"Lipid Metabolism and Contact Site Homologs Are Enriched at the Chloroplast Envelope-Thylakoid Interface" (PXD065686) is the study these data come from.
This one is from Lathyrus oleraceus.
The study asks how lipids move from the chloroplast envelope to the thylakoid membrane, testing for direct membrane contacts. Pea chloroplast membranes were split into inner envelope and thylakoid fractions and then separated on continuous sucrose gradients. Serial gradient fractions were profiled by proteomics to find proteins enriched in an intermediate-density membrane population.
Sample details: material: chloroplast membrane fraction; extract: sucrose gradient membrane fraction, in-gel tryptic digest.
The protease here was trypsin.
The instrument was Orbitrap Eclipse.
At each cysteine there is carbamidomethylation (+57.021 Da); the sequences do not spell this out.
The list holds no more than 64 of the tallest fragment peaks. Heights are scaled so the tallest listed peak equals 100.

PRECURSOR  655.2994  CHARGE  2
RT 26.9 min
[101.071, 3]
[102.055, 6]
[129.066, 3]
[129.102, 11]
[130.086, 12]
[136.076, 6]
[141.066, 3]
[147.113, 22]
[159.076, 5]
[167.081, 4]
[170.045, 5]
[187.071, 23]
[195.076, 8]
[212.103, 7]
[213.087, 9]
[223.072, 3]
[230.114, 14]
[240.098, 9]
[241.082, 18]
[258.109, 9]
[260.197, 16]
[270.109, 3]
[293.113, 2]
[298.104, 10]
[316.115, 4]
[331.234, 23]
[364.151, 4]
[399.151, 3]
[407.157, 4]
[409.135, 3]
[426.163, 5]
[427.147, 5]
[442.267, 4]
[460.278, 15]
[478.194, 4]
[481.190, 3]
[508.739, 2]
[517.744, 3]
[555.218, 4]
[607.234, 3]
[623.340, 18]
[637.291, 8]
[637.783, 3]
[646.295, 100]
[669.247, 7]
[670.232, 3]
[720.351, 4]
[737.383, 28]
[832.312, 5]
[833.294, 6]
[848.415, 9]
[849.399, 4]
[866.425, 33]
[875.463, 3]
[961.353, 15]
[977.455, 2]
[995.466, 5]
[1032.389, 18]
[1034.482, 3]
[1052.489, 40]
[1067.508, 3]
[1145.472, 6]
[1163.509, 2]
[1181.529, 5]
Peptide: QEGEENYEALK, 0.99
Modified residues: none | Chemical formula: C55H84N14O23 | Theoretical neutral mass: 1308.5834 Da | Precursor error: +0.7 ppm | Explained intensity: 87% | Protein match: Transmembrane protein (KIW84_034580, A0A9D5B4J9) | Protein positions: 62-72 | Taxon: Pisum sativum | Neutral mass: 1308.584 Da | Residues the ladder does not order: none
Fragment matches: 646.295 = precursor-H2O²⁺, 1052.489 = y9, 866.425 = y7, 737.383 = y6, 187.071 = internal EG, 331.234 = y3, 147.113 = y1, 623.340 = y5, 241.082 = b2-NH3, 1032.389 = b9-H2O, 260.197 = y2, 460.278 = y4, 961.353 = b8-H2O, 230.114 = a2, 130.086 = y1-NH3, 129.102 = y1-H2O, 298.104 = b3-NH3, 240.098 = b2-H2O, 258.109 = b2, 848.415 = y7-H2O, 669.247 = b6-H2O, 1145.472 = b10-H2O, 136.076 = Y immonium, 102.055 = E immonium, 833.294 = b7-NH3, 995.466 = y8, 427.147 = b4-NH3, 832.312 = b7-H2O, 159.076 = internal EG-CO, 1181.529 = y10, 426.163 = b4-H2O, 720.351 = y6-NH3, 364.151 = internal YEA, 316.115 = internal EGE, 407.157 = internal ENY, 442.267 = y4-H2O, 478.194 = internal NYEA, 849.399 = y7-NH3, 517.744 = y9-H2O²⁺, 670.232 = b6-NH3, 1034.482 = y9-H2O, 101.071 = a1, 293.113 = internal YE, 977.455 = y8-H2O